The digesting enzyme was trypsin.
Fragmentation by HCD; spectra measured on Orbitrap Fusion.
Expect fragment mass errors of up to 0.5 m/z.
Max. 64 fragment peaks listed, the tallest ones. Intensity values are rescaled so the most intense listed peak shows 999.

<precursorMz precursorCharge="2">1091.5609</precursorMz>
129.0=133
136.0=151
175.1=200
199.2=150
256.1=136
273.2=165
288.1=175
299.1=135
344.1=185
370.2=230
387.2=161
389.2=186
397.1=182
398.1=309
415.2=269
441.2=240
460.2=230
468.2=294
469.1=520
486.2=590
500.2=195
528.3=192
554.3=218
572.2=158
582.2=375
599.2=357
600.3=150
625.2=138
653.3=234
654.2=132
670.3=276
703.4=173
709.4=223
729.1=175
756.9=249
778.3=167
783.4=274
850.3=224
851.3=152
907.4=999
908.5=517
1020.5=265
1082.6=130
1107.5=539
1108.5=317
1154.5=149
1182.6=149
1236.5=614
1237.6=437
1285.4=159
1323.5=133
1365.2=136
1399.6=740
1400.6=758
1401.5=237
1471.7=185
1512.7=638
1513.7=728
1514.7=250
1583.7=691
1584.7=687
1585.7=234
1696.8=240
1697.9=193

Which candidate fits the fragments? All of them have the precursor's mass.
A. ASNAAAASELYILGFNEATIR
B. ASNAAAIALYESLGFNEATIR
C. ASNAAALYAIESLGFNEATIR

Candidate B. Ion types: b and y; matched: 13 for A, 23 for B and 18 for C.

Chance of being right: 99%
Assignments:
| m/z | ion |
|---|---|
| 136.0 | immonium Y |
| 175.1 | y1 |
| 256.1 | b3-NH3 |
| 273.2 | b3 |
| 288.1 | y2 |
| 344.1 | b4 |
| 387.2 | a5 |
| 389.2 | y3 |
| 397.1 | b5-H2O |
| 398.1 | b5-NH3 |
| 415.2 | b5 |
| 460.2 | y4 |
| 468.2 | b6-H2O |
| 469.1 | b6-NH3 |
| 486.2 | b6 |
| 554.3 | y10^2 |
| 572.2 | y5-NH3 |
| 582.2 | b7-NH3 |
| 599.2 | b7 |
| 600.3 | b7 isotope |
| 653.3 | b8-NH3 |
| 654.2 | b8-NH3 isotope |
| 670.3 | b8 |
| 703.4 | y6 |
| 756.9 | y13^2 |
| 783.4 | b9 |
| 850.3 | y7 |
| 851.3 | y7 isotope |
| 907.4 | y8 |
| 908.5 | y8 isotope |
| 1020.5 | y9 |
| 1082.6 | p-H2O^2 |
| 1107.5 | y10 |
| 1108.5 | y10 isotope |
| 1236.5 | y11 |
| 1237.6 | y11 isotope |
| 1399.6 | y12 |
| 1400.6 | y12 isotope |
| 1512.7 | y13 |
| 1513.7 | y13 isotope |
| 1583.7 | y14 |
| 1584.7 | y14 isotope |
| 1696.8 | y15 |
| 1697.9 | y15 isotope |